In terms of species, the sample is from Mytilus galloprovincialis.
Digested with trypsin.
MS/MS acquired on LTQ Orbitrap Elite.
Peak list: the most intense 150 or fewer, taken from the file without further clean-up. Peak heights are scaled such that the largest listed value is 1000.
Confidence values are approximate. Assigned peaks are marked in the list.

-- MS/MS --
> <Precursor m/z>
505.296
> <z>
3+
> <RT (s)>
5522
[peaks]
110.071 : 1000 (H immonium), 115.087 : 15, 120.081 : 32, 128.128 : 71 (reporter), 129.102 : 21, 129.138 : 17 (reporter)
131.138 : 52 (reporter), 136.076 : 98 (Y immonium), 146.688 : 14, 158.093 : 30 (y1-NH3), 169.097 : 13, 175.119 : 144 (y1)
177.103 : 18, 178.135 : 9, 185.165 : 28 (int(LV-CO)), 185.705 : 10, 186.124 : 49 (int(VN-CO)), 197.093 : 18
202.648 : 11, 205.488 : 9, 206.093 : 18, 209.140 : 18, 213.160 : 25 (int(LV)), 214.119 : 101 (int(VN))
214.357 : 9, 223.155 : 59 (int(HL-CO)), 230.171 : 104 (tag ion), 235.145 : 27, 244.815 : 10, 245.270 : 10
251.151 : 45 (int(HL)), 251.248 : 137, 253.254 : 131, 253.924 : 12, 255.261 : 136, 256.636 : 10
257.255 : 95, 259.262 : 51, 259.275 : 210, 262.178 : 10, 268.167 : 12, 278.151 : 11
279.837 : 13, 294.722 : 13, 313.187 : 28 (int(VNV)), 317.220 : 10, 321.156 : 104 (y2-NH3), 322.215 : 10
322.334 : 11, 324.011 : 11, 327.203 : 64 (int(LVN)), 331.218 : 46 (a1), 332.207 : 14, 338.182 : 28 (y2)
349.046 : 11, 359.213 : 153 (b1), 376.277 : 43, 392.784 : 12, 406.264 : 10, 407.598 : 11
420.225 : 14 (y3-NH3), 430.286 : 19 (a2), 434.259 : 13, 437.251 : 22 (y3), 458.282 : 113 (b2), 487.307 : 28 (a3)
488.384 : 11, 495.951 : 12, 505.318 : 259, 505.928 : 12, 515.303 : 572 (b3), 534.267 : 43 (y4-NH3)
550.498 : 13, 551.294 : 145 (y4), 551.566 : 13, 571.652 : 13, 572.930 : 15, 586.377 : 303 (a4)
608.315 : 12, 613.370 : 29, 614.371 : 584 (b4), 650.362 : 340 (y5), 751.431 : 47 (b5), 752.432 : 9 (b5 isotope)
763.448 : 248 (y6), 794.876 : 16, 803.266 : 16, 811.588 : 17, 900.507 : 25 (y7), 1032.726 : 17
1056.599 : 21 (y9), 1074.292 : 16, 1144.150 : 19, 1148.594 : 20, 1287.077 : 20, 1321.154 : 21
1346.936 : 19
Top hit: [TMT6plex]-EVGVHLVNVYR (0.99)
PTMs: a TMT 6/10/11-plex tag on the N-terminus
Elemental formula: C66[13C]4H113N18[15N]O18
Calculated monoisotopic mass: 1512.8616 Da
Backbone bonds with an ion: 10 of 10
Protein's organism: Mytilus galloprovincialis
Measured neutral mass: 1512.866 Da
Order not fixed by the main ion series: none